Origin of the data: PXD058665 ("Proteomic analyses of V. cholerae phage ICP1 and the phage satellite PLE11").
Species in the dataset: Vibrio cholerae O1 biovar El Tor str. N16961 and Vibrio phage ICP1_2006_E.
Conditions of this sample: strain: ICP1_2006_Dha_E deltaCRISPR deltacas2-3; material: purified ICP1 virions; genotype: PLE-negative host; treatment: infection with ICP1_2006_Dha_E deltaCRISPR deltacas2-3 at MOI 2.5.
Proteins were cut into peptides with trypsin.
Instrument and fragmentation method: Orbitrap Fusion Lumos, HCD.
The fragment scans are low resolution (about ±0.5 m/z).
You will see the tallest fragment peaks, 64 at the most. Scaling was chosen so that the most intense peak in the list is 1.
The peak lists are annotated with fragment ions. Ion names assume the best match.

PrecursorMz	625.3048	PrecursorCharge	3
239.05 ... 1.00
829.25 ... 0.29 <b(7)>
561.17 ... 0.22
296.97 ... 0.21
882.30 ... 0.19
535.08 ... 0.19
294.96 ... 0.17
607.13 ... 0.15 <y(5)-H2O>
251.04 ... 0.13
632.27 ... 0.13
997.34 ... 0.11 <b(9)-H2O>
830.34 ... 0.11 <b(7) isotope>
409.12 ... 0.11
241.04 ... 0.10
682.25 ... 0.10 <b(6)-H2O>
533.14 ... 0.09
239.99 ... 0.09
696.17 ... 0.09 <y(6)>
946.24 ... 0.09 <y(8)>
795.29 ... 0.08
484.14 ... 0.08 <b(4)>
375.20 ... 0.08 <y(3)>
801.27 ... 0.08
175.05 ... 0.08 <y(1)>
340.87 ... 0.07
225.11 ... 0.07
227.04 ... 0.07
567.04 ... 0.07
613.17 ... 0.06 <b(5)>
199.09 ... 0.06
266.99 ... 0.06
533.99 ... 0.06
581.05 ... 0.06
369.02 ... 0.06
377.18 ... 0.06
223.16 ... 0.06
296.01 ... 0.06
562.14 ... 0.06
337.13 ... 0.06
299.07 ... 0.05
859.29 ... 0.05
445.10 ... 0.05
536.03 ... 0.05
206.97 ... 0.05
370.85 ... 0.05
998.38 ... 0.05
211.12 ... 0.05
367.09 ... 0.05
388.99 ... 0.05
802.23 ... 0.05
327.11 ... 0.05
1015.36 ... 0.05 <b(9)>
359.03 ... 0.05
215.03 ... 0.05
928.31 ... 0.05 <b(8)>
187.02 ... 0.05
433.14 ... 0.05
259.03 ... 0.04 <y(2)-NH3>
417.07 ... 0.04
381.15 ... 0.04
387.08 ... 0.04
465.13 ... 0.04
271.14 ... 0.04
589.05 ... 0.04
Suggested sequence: RDVIESEVSYACM(+15.99)VTR
Confidence: 99%
Precursor error: +11.5 ppm; Bond coverage: 8 of 15; Precursor neutral mass: 1872.893 Da; Stretches of unproven order: R1-I4, S6-E7, A11-M13, V14-T15